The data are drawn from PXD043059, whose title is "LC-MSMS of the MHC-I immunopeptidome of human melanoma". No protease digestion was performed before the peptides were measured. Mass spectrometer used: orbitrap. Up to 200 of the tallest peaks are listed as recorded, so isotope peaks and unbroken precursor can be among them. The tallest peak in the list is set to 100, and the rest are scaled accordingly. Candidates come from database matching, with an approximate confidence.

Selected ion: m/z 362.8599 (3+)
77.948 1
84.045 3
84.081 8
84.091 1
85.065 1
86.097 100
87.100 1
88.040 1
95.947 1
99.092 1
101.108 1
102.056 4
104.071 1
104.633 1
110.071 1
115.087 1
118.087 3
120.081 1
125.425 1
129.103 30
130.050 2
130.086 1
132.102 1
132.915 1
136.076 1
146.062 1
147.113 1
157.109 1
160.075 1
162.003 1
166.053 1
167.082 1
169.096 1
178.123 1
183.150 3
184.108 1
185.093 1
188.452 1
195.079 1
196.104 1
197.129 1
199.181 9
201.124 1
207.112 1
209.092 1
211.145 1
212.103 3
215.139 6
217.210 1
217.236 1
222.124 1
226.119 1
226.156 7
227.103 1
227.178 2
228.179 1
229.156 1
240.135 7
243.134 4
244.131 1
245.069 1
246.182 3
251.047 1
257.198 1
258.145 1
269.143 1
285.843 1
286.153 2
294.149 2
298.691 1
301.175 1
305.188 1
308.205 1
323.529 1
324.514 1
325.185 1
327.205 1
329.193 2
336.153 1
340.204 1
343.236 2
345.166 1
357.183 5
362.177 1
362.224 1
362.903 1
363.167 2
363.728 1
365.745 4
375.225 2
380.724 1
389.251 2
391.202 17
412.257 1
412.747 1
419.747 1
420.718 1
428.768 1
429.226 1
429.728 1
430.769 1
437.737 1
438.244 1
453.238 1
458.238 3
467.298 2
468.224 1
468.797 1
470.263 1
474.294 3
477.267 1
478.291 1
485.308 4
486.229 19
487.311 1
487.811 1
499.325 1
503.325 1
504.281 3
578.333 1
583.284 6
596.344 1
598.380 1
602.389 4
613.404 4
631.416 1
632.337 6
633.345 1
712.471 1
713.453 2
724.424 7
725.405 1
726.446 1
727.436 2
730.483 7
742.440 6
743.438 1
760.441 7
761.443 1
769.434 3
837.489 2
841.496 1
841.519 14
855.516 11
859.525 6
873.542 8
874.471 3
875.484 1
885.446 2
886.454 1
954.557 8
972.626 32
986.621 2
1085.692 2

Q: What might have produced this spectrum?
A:
1. REAEPIPKM[+15.9949]: 0.99

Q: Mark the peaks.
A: 84.05 imm(E-H2O); 84.08 imm(K-NH3); 86.10 imm(L/I); 87.10 imm(L/I) 13C; 101.11 imm(K); 102.06 imm(E); 166.05 y1; 196.10 y3++; 244.13 y4-NH3++; 286.15 b2; 294.15 y2; 301.18 y5++; 327.21 y3-CH4SO; 329.19 a3; 357.18 b3; 391.20 y3; 458.24 a4; 468.22 b4-H2O; 486.23 b4; 504.28 y4; 583.28 b5

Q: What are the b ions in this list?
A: b2, b3, b4 and b5.

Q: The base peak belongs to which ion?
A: mz=86.097; ion=imm(L/I); description=the immonium ion of leucine or isoleucine